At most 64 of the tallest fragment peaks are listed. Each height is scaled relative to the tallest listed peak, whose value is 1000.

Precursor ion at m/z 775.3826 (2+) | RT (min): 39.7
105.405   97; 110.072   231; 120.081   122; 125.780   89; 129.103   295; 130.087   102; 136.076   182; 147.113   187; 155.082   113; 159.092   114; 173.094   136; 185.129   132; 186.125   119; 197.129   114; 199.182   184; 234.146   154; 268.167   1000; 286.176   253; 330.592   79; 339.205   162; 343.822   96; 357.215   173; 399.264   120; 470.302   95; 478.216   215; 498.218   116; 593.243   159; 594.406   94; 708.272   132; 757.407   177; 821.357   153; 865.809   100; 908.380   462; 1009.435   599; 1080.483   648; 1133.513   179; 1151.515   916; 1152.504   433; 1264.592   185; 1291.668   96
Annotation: y1 +K at 147.113, y2 +S at 234.146, y4 +DE at 478.216, y5 +D at 593.243, y6 +D at 708.272, y7 +L at 821.357, y8 +S at 908.380, y9 +T at 1009.435, y10 +A at 1080.483, y11 +A at 1151.515, y12 +I at 1264.592, b2 +AT at 173.094, b3 +L at 286.176, b4 +I at 399.264, b5 +A at 470.302, y1-H2O at 129.103, y1-NH3 at 130.087, y11-H2O at 1133.513, b2-H2O at 155.082, b3-H2O at 268.167, IA internal at 185.129, IAAT internal at 357.215
Proposed sequence: ATLIAATSLDDDESK
Estimated probability: 0.99
Next best: none in contention
Modified residues: none | Bond coverage: 12 of 14 | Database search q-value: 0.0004 | Taxon: Saccharomyces cerevisiae | Observed mass: 1548.751 Da

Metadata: The sample analysed here came from Saccharomyces cerevisiae. Recorded for this sample: material: mitochondria; genotype: wild type; method: Orbitrap Exploris 480, DDA positive mode. Enzymatic digestion was performed using trypsin. Tandem mass spectra were obtained by HCD.